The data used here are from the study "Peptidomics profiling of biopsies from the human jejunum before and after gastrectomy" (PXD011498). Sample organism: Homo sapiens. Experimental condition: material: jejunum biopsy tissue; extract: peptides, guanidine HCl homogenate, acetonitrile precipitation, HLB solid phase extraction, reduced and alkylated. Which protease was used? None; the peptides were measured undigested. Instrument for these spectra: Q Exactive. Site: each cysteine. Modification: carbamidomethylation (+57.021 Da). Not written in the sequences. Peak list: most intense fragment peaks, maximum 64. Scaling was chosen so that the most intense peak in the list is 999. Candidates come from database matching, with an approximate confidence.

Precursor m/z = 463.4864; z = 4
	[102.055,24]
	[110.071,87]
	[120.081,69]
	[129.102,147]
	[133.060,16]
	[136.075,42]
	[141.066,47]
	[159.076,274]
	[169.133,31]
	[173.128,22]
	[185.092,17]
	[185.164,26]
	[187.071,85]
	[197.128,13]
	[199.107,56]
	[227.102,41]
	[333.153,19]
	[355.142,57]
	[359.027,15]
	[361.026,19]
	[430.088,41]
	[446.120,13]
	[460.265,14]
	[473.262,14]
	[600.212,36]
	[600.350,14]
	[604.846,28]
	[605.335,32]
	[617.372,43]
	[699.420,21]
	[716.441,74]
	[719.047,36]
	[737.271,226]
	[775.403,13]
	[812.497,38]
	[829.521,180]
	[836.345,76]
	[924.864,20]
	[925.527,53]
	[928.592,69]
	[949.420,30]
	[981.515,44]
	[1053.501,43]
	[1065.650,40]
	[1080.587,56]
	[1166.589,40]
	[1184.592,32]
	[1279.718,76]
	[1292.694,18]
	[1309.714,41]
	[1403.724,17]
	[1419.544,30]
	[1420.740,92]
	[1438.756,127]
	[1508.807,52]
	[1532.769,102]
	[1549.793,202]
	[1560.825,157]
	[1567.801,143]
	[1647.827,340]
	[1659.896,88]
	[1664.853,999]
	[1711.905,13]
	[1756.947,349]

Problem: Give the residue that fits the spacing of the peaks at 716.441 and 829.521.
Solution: Gap of 113.080 observed, consistent with residue mass 113.084 for leucine or isoleucine (L/I).

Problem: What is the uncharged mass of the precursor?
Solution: The calculation (m/z − 1.00728) × 4 returns 1849.916 Da.

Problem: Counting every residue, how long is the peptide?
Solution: 16 residues in total.

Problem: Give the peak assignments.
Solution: 133.060 = y1 | 617.372 = y5 | 716.441 = y6 | 829.521 = y7 | 928.592 = y8 | 1065.650 = y9 | 1309.714 = y11 | 1438.756 = y12 | 1567.801 = y13 | 1664.853 = y14 | 187.071 = b2 | 600.350 = y5-NH3 | 699.420 = y6-NH3 | 812.497 = y7-NH3 | 1292.694 = y11-NH3 | 1420.740 = y12-H2O | 1549.793 = y13-H2O | 775.403 = y13-H2O^2+ | 1647.827 = y14-NH3 | 159.076 = a2 | 199.107 = int PE-CO | 227.102 = int PE | 600.212 = int PEEED | 737.271 = int PEEEDH | 102.055 = E immonium | 110.071 = H immonium

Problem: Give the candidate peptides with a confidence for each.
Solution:
1) DAPEEEDHVLVLRKSN, 0.99

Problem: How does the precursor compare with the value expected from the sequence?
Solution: -0.3 ppm, based on a calculated m/z of 463.4865.

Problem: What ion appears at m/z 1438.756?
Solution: m/z 1438.756 is assigned as y12, that is, the last 12 residues (EEDHVLVLRKSN), charge 1+.